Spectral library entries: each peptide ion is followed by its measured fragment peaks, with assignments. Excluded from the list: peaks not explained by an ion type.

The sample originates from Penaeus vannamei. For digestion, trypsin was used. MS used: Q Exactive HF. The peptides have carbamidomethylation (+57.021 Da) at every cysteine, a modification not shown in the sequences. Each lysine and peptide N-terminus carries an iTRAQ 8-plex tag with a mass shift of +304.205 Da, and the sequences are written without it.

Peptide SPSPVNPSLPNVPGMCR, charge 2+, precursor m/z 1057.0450
133.0432:8.07 Imm-C(cam);175.1193:25.34 y1
311.1703:18.28 internal-PVN;364.2470:9.03 a1
392.2420:100.00 b1;495.2559:7.78 internal-PSPVN
558.3184:9.30 b3-H2O;576.3260:19.72 b3
603.2372:14.17 y5-NH3;620.2635:44.35 y5
719.3439:8.55 y6;772.4520:8.59 b5
886.4935:24.27 b6;930.4275:50.26 y8
1048.5341:14.18 parent-NH3²⁺;1183.6531:7.78 b9
1227.5967:40.68 y11;1341.6318:13.84 y12
1537.7604:16.61 y14;1721.8414:38.55 y16
Confidence: 0.99

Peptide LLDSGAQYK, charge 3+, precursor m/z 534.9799
101.0715:20.77 Imm-Q;136.0761:63.55 Imm-Y
418.2918:80.22 b1;451.3139:100.00 y1
531.3774:24.95 b2;614.3774:53.97 y2
646.4041:34.79 b3;725.4107:18.16 y3-NH3
733.4421:9.17 b4;772.4490:12.17 b5-H2O
790.4570:49.86 b5;861.4958:15.82 b6
989.5543:11.27 b7
Confidence: 0.99

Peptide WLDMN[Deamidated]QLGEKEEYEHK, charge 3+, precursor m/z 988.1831
110.0716:41.93 Imm-H;136.0757:28.88 Imm-Y
451.3145:100.00 y1;463.2963:27.61 a1
491.2895:72.13 b1;588.3753:43.90 y2
604.3742:27.73 b2;717.4264:13.00 y3
719.4031:53.57 b3;878.9612:14.51 y9²⁺
880.4906:16.09 y4;965.4690:38.71 b5
991.0322:14.15 y11-NH3²⁺;999.5350:24.18 y11²⁺
1093.5247:17.35 b6;1122.5773:16.74 y13²⁺
1138.5605:11.63 y6;1206.6174:13.65 b7
1236.6339:14.36 y15²⁺
Confidence: 0.98